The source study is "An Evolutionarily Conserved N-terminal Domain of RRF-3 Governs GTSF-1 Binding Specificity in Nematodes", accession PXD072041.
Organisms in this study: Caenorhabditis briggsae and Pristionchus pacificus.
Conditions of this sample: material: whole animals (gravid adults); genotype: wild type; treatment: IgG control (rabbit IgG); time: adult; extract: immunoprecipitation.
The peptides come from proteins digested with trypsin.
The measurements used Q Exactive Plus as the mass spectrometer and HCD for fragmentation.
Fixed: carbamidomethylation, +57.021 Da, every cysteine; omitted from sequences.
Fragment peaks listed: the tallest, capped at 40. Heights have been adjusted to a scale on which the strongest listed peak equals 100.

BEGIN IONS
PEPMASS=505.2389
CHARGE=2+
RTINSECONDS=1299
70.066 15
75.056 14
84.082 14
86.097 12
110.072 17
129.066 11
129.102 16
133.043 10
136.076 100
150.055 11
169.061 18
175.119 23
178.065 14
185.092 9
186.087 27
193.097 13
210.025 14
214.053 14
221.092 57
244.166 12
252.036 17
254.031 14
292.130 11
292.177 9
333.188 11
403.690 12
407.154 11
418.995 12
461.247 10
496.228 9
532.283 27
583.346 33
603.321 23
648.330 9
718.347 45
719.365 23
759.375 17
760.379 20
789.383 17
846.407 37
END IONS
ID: YGADAAQSAR, 0.99
Modified residues: none
Chemical formula: C41H64N14O16
Calculated mass: 1008.4625 Da
Precursor mass error: +0.8 ppm
Share of listed intensity explained: 52%
Backbone bonds with an ion: 8 of 9
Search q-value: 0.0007
Protein: Carn_acyltransf domain-containing protein (WBGene00089713, A0A2A6BGM6)
Observed mass: 1008.463 Da
Order taken from the database: S8-A9
Matched peaks: 136.076 [Imm-Y]; 221.092 [b2+]; 718.347 [y7+]; 846.407 [y9+]; 532.283 [y5+]; 603.321 [y6+]; 175.119 [y1+]; 789.383 [y8+]; 193.097 [a2+]; 292.130 [b3+]; 129.066 [int GA]; 407.154 [b4+]; 333.188 [y3+]; 461.247 [y4+]; 496.228 [parent-H2O++]